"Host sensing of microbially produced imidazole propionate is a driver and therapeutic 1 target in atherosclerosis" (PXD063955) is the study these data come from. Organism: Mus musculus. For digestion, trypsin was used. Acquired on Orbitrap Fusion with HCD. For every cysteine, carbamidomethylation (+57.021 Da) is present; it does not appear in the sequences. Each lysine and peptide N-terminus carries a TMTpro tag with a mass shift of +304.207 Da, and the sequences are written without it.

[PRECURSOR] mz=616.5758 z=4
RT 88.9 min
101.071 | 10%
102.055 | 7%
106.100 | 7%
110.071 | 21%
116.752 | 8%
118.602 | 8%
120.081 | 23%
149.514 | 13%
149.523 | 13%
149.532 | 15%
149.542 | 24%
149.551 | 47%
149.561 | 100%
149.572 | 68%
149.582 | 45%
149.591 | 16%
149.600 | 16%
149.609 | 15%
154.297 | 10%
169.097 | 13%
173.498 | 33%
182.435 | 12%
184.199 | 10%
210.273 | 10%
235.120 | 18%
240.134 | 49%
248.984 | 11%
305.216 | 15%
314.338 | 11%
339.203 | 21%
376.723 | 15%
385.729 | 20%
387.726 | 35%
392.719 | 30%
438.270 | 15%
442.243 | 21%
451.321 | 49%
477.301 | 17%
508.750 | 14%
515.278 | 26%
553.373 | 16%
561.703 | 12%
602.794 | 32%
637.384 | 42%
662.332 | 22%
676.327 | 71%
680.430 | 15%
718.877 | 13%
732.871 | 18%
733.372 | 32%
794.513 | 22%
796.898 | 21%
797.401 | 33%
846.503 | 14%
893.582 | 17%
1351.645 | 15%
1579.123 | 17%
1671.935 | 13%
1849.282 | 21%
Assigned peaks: 451.321 is y1; 637.384 is y3; 387.726 is b4++; 602.794 is b8++; 1351.645 is b9; 676.327 is b9++; 732.871 is b10++; 796.898 is b11++; 339.203 is internal-LQP; 101.071 is immonium Q; 102.055 is immonium E; 110.071 is immonium H; 120.081 is immonium F; 305.216 is tag ion; 733.372 is b10++ M+1; 797.401 is b11++ M+1
Likeliest peptide: ERPSDEEGFLQPHGEK
Probability correct: 90%
Molecular formula: C95[13C]14H169N25[15N]4O35; Monoisotopic mass: 2462.2687 Da; Matched intensity: 33%; Cleavages seen: 7 of 15; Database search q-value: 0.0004; Precursor neutral mass: 2462.274 Da